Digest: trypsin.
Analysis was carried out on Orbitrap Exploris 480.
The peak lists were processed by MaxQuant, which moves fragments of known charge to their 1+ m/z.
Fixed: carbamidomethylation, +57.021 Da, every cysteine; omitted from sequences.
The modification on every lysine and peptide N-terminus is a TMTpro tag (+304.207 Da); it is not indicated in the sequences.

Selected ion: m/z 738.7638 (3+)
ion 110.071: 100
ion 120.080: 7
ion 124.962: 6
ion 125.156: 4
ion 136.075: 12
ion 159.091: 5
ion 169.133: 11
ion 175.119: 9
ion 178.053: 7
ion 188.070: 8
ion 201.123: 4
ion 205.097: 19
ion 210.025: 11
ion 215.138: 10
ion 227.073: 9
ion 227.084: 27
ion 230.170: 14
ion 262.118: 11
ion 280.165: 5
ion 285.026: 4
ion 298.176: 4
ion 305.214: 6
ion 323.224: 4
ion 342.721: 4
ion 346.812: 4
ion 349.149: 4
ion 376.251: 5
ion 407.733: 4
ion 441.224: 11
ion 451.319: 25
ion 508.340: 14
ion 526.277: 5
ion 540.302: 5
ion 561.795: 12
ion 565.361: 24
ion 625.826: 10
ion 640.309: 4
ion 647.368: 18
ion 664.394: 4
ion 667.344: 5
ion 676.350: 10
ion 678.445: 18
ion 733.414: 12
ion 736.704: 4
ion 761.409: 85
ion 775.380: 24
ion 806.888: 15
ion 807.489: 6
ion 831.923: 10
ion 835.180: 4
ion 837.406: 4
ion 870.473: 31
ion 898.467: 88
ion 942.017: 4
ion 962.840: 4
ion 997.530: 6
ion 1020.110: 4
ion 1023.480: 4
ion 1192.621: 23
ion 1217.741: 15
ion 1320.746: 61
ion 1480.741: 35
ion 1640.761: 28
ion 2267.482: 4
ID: AAAENHVPVTLELGGK
Conf.: very strong
Mods: only the fixed ones | Chemical formula: C86[13C]14H166N22[15N]4O29 | Error: +1.4 ppm | Matched intensity: 51% | Order not shown by the fragments: A2-E4, P8-L11
Peaks accounted for: 451.32 is y1, 508.34 is y2, 565.36 is y3, 678.45 is y4, 807.49 is y5, 1217.74 is y9, 376.25 is b1, 647.37 is b4, 761.41 is b5, 898.47 is b6, 997.53 is b7, 441.22 is b6-NH3 2+, 733.41 is a5, 870.47 is a6, 201.12 is internal VT, 215.14 is internal TL, 280.17 is internal PVT-H2O, 298.18 is internal PVT, 540.30 is internal PVTLE, 110.07 is imm H, 305.21 is intact tag